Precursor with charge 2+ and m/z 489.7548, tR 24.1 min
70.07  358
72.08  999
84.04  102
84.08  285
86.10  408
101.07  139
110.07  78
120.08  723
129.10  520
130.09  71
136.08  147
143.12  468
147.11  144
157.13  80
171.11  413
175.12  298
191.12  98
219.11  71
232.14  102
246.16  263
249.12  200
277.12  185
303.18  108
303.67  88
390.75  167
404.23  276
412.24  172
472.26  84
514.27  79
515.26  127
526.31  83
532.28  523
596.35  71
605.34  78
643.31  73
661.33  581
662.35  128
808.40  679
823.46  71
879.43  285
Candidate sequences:
1. VAFEQTAGR	99%
PTMs: none
Intensity explained: 66%
Measured neutral mass: 977.495 Da
Residues whose order the peaks leave open: none
Annotation: 175.12 is y_1+, 232.14 is y_2+, 303.18 is y_3+, 404.23 is y_4+, 532.28 is y_5+, 661.33 is y_6+, 808.40 is y_7+, 879.43 is y_8+, 171.11 is b_2+, 514.27 is y_5-H2O+, 515.26 is y_5-NH3+, 643.31 is y_6-H2O+, 143.12 is a_2+, 191.12 is internal AF-CO, 219.11 is internal AF, 249.12 is internal FE-CO, 277.12 is internal FE, 72.08 is V immonium, 84.04 is E-H2O immonium, 101.07 is Q immonium, 120.08 is F immonium

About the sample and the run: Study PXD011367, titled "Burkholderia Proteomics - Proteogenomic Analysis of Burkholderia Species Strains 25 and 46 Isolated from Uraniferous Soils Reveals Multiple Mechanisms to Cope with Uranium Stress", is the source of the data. The sample analysed here came from Burkholderia sp. H5.7(2011). Recorded for this sample: strain: SRS-46; genome: SAMN08567954; material: cells; treatment: uranyl nitrate; dose: 1000 µM uranium; time: 1 day; medium: 4 M medium with 0.04% yeast extract. Proteolysis was carried out with trypsin. Analysis was carried out on Q Exactive.